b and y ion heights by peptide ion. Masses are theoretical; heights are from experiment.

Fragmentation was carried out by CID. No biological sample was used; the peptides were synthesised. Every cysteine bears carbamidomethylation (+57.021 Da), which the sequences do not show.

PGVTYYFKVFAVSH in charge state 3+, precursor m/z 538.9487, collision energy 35
155.081 6 b(2)
156.077 8 y(1)
171.592 4 y(3)(2+)
207.111 2 y(4)(2+)
243.109 35 y(2)
254.150 20 b(3)
280.645 4 y(5)(2+)
330.179 8 y(6)(2+)
342.177 27 y(3)
355.198 18 b(4)
394.227 14 y(7)(2+)
413.214 35 y(4)
467.761 41 y(8)(2+)
478.747 18 b(8)(2+)
518.261 55 b(5)
528.282 59 b(9)(2+)
549.293 16 y(9)(2+)
560.283 75 y(5)
601.816 12 b(10)(2+)
630.824 35 y(10)(2+)
637.334 31 b(11)(2+)
659.351 78 y(6)
681.324 100 b(6)
686.869 29 b(12)(2+)
730.882 53 y(12)(2+)
759.393 88 y(13)(2+)
787.446 22 y(7)
828.393 31 b(7)
934.515 8 y(8)
956.488 22 b(8)
1097.578 4 y(9)

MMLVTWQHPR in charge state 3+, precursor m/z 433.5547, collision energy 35
263.088 12 b(2)
272.172 3 y(2)
362.188 1 y(5)(2+)
376.172 5 b(3)
409.231 2 y(3)
412.712 9 y(6)(2+)
462.246 17 y(7)(2+)
518.788 100 y(8)(2+)
584.308 39 y(9)(2+)
824.416 1 y(6)

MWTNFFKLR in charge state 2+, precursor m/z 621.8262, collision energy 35
288.203 10 y(2)
318.127 21 b(2)
412.742 8 y(6)(2+)
416.298 21 y(3)
419.175 10 b(3)
463.266 28 y(7)(2+)
478.228 15 b(7)(2+)
533.218 5 b(4)
534.770 8 b(8)(2+)
556.306 41 y(8)(2+)
563.366 33 y(4)
680.286 13 b(5)
710.435 28 y(5)
824.478 31 y(6)
925.525 100 y(7)
955.449 5 b(7)
1068.534 10 b(8)
1111.605 8 y(8)

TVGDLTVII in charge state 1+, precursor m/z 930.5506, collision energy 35
373.172 5 b(4)
486.256 16 b(5)
587.304 12 b(6)
686.372 88 b(7)
730.435 9 y(7)
799.456 100 b(8)

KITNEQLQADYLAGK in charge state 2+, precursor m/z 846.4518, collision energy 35
242.186 1 b(2)
275.171 21 y(3)
343.234 5 b(3)
388.255 19 y(4)
433.224 2 y(8)(2+)
457.277 5 b(4)
478.264 2 b(8)(2+)
551.319 88 y(5)
553.796 2 y(10)(2+)
571.296 6 b(10)(2+)
586.320 21 b(5)
618.317 1 y(11)(2+)
652.828 5 b(11)(2+)
666.346 34 y(6)
675.338 2 y(12)(2+)
709.370 4 b(12)(2+)
714.378 17 b(6)
725.862 4 y(13)(2+)
737.383 67 y(7)
744.888 2 b(13)(2+)
773.399 7 b(14)(2+)
782.404 11 y(14)(2+)
827.462 22 b(7)
865.441 56 y(8)
955.521 31 b(8)
978.525 75 y(9)
1026.558 20 b(9)
1106.584 54 y(10)
1141.585 100 b(10)
1235.627 29 y(11)
1304.648 25 b(11)
1349.670 27 y(12)
1417.732 39 b(12)
1450.717 67 y(13)
1488.769 40 b(13)
1545.791 11 b(14)
1563.801 21 y(14)

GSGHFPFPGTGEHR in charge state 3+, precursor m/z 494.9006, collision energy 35
156.593 2 y(2)(2+)
175.119 4 y(1)
249.625 6 y(4)(2+)
292.135 3 b(6)(2+)
300.148 9 y(5)(2+)
312.178 18 y(2)
328.659 1 y(6)(2+)
339.141 5 b(4)
365.669 23 b(7)(2+)
377.186 100 y(7)(2+)
414.195 30 b(8)(2+)
441.220 14 y(3)
442.706 13 b(9)(2+)
450.720 5 y(8)(2+)
486.210 27 b(5)
498.242 2 y(4)
499.246 2 y(9)(2+)
521.741 3 b(11)(2+)
572.780 20 y(10)(2+)
583.262 8 b(6)
586.262 6 b(12)(2+)
599.290 17 y(5)
641.310 2 y(11)(2+)
654.791 6 b(13)(2+)
656.311 36 y(6)
669.821 4 y(12)(2+)
713.337 3 y(13)(2+)
730.331 90 b(7)
753.364 39 y(7)
884.405 4 b(9)

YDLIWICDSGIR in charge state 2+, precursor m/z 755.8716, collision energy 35
279.098 5 b(2)
345.224 3 y(3)
392.182 27 b(3)
432.257 5 y(4)
503.742 2 y(8)(2+)
505.266 17 b(4)
547.283 7 y(5)
560.284 1 y(9)(2+)
616.826 5 y(10)(2+)
674.340 2 y(11)(2+)
691.345 26 b(5)
707.314 42 y(6)
804.429 18 b(6)
820.398 44 y(7)
964.460 5 b(7)
1006.477 100 y(8)
1079.487 4 b(8)
1119.562 12 y(9)
1166.519 3 b(9)
1223.540 1 b(10)
1232.646 3 y(10)
1336.624 3 b(11)

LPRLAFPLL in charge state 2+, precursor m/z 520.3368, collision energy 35
211.144 11 b(2)
245.186 2 y(2)
342.239 45 y(3)
367.245 1 b(3)
398.247 58 b(7)(2+)
454.789 100 b(8)(2+)
463.795 4 y(8)(2+)
489.307 12 y(4)
551.366 13 b(5)
698.435 64 b(6)
795.488 7 b(7)
908.572 10 b(8)

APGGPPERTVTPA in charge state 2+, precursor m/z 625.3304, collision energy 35
187.108 22 y(2)
283.140 6 b(4)
288.155 16 y(3)
380.193 2 b(5)
381.698 3 b(8)(2+)
432.222 2 b(9)(2+)
435.738 1 y(8)(2+)
481.756 7 b(10)(2+)
484.264 23 y(9)(2+)
488.271 3 y(5)
512.775 2 y(10)(2+)
532.280 48 b(11)(2+)
541.285 4 y(11)(2+)
580.807 20 b(12)(2+)
589.812 31 y(12)(2+)
606.288 5 b(7)
644.373 5 y(6)
762.389 2 b(8)
773.415 1 y(7)
863.437 3 b(9)
870.468 6 y(8)
962.505 47 b(10)
967.521 12 y(9)
1024.542 2 y(10)
1063.553 100 b(11)
1081.564 6 y(11)

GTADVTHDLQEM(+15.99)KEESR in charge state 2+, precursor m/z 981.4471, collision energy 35
391.194 20 y(3)
520.236 20 y(4)
648.331 20 y(5)
682.315 30 b(7)
709.322 30 y(11)(2+)
759.846 30 y(12)(2+)
795.367 40 y(6)
797.342 90 b(8)
809.380 100 y(13)(2+)
866.894 20 y(14)(2+)
902.413 10 y(15)(2+)
910.427 30 b(9)
924.409 20 y(7)
1038.485 20 b(10)
1052.468 30 y(8)
1165.552 80 y(9)
1167.528 40 b(11)
1280.579 70 y(10)
1417.638 30 y(11)
1518.685 30 y(12)
1700.743 20 b(15)

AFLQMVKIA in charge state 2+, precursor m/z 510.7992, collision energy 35
203.139 25 y(2)
219.113 15 b(2)
331.234 31 y(3)
332.197 13 b(3)
345.204 1 y(6)(2+)
401.746 24 y(7)(2+)
409.733 66 b(7)(2+)
430.302 18 y(4)
460.255 16 b(4)
466.275 48 b(8)(2+)
475.281 9 y(8)(2+)
561.343 25 y(5)
591.296 15 b(5)
689.401 21 y(6)
690.364 82 b(6)
802.486 18 y(7)
818.459 100 b(7)
931.543 26 b(8)

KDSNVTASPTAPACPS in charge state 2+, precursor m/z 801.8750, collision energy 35
363.133 9 y(3)
531.223 76 y(5)
536.767 2 b(11)(2+)
544.273 13 b(5)
602.260 13 y(6)
620.812 6 b(13)(2+)
645.320 7 b(6)
700.827 26 b(14)(2+)
703.308 2 y(7)
716.357 36 b(7)
749.354 42 b(15)(2+)
887.393 36 y(9)
958.430 7 y(10)
1001.490 11 b(10)
1059.478 17 y(11)
1072.527 100 b(11)
1240.617 10 b(13)
1400.647 44 b(14)